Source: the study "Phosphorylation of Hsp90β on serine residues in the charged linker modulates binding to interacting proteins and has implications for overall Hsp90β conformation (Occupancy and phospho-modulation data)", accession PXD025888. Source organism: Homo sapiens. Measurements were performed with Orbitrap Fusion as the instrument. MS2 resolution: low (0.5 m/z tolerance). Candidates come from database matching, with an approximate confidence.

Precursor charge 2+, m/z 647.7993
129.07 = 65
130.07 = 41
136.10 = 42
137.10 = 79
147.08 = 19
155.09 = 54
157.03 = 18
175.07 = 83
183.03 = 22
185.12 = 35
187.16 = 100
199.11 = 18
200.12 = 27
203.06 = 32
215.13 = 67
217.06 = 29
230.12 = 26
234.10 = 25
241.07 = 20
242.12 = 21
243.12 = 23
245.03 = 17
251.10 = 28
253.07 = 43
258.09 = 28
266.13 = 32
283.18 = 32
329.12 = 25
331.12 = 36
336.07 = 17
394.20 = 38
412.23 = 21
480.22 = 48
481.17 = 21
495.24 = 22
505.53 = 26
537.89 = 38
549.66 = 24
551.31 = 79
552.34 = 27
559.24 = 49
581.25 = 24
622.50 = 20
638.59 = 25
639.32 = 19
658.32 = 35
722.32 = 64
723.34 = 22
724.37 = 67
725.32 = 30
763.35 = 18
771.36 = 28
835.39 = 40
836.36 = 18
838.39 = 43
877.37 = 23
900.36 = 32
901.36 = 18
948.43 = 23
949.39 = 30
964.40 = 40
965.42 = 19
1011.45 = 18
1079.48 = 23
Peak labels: y(1) (155.09); y(2) (283.18); y(3) (412.23); y(4) (559.24); y(5) (722.32); y(6) (835.39); y(7) (964.40); b(2) (203.06); b(3) (331.12); y(1)-H2O (137.10); b(2)-H2O (185.12); a(2) (175.07); prec-H2O^2 (638.59); imm Y (136.10); y(5) 13C (723.34); y(6) 13C (836.36); y(7) 13C (965.42)
Rank 1: MAQELYM[Oxidation]EQK[Label:13C(6)15N(2)]
How sure: near certain
Theoretical neutral mass: 1293.5825 Da | Precursor mass error: +1.2 ppm | Intensity explained: 32% | Species: Homo sapiens | Neutral mass: 1293.584 Da | Stretches of unproven order: M1-A2